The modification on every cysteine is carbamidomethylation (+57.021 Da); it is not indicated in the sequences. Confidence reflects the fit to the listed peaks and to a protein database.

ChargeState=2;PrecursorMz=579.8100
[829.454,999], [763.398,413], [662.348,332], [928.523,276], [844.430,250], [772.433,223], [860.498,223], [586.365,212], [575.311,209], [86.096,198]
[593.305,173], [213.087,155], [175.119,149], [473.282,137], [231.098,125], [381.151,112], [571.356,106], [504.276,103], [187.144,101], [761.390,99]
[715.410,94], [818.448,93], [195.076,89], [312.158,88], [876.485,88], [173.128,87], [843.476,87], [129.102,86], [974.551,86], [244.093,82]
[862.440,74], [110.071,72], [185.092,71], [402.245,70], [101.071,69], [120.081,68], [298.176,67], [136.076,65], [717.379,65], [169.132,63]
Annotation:
y8 829.454
y9 928.523
y7 772.433
y5 586.365
imm(L/I) 86.096
b2-H2O 213.087
y1 175.119
y4 473.282
b2 231.098
y6 715.410
b3-H2O 312.158
internal-GGE 244.093
y3 402.245
Proposed peptide: ETVGGELANLR (prob. 99%)
Formula: C48H83N15O18 | Calculated mass: 1157.6041 Da | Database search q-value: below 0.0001 | From protein: WD domain, G-beta repeat-containing protein (TGME49_218420, S8G8T4) | Location: 228-238 | Taxon: Toxoplasma gondii | Precursor neutral mass: 1157.605 Da
Apparently also in the isolation window: VLHGADPATLTSAELSR, 3+, precursor 579.98. Ions: y4 504.276, y5 575.311, b6 593.305, y6 662.348, b8 761.390, y7 763.398, b9 862.440

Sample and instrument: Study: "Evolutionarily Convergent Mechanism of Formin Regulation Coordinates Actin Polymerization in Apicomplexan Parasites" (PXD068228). The sample under study is from Toxoplasma gondii ME49. Sample details: strain: ME49; extract: in-gel tryptic digest. The digestion used trypsin. Spectrometer: Orbitrap Eclipse.